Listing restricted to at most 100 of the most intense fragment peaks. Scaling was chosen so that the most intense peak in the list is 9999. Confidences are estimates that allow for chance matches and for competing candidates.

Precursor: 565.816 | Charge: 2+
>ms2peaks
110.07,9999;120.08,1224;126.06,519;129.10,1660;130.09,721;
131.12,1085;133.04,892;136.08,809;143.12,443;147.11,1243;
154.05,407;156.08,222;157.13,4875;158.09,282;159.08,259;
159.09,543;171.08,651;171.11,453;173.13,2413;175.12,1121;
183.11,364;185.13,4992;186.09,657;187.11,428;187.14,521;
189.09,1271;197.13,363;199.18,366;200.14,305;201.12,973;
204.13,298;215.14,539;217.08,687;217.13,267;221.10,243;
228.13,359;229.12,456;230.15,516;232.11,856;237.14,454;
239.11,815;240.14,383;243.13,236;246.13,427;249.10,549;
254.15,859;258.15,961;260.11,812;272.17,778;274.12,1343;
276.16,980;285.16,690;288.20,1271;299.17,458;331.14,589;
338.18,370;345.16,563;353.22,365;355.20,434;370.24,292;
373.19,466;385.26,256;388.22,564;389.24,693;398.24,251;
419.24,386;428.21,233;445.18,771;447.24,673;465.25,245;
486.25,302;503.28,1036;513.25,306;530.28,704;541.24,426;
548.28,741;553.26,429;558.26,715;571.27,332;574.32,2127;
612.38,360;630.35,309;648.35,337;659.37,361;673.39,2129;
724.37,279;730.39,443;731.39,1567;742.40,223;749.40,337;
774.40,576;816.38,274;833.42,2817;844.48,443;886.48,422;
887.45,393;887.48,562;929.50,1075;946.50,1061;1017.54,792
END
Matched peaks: 147.11 [y1]; 276.16 [y2]; 389.24 [y3]; 503.28 [y4]; 574.32 [y5]; 673.39 [y6]; 833.42 [y7]; 946.50 [y8]; 1017.54 [y9]; 185.13 [b2]; 129.10 [y1-H2O]; 130.09 [y1-NH3]; 258.15 [y2-H2O]; 486.25 [y4-NH3]; 465.25 [y8-NH3²⁺]; 157.13 [a2]; 285.16 [VAN internal]; 299.17 [ANI internal]; 331.14 [C(+57.02)VA internal]; 345.16 [ALC(+57.02) internal]; 373.19 [LC(+57.02)V internal]; 398.24 [VANI internal]; 428.21 [ANIE internal]; 445.18 [C(+57.02)VAN internal]; 133.04 [imm C(cam)]
Candidates, best first:
* IALC(+57.02)VANIEK 0.99
Mods: carbamidomethylation on C4
Theoretical neutral mass: 1129.6165 Da
Share of listed intensity explained: 37%
Bond coverage: 9 of 9
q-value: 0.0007
Stretches of unproven order: none

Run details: The study covers Spodoptera frugiperda and Trichoplusia ni. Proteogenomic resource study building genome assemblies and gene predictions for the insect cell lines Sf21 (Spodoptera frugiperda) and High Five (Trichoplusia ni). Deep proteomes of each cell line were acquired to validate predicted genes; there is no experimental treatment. Recorded for this sample: strain: Sf21; material: cells; extract: tryptic peptides, high pH reversed-phase prefractionated; method: MaxQuant Andromeda peak list, HCD FTMS. Digestion of the proteins employed trypsin. Where isotope peaks gave a fragment's charge, it was converted to its singly charged m/z.